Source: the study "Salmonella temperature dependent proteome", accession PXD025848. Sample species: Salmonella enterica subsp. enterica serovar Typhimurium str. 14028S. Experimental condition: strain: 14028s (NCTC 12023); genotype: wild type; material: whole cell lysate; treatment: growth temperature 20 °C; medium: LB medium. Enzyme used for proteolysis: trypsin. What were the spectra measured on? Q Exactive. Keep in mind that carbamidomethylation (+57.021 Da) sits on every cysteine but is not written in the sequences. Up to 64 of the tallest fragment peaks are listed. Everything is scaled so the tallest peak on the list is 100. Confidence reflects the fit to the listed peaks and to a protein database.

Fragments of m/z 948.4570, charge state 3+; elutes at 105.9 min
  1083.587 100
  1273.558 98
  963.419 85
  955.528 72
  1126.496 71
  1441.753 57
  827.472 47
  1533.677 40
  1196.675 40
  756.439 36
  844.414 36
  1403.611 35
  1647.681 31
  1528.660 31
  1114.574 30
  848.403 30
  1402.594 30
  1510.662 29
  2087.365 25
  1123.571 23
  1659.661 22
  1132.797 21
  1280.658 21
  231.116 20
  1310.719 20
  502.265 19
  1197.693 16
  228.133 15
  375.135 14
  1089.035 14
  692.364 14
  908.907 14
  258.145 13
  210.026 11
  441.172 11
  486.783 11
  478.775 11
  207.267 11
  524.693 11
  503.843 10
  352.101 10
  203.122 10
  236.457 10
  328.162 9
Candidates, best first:
  STIGRQLAQQLNMEFYDSDQEIEK, high, 90%
Mods: none
Formula: C121H191N33O44S
Theoretical neutral mass: 2842.3443 Da
Matched intensity: 60%
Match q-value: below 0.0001
Precursor neutral mass: 2842.349 Da
Stretches of unproven order: S1-L7, S18-K24
Peaks accounted for: y(7) (848.403) | y(8) +D (963.419) | y(9) +Y (1126.496) | y(10) +F (1273.558) | y(11) +E (1402.594) | y(13) +NM (1647.681) | b(7) (756.439) | b(8) +A (827.472) | b(9) +Q (955.528) | b(10) +Q (1083.587) | b(11) +L (1196.675) | b(12) +N (1310.719) | b(13) +M (1441.753) | y(2)-H2O (258.145) | internal LN (228.133) | internal AQQ (328.162) | internal NME (375.135)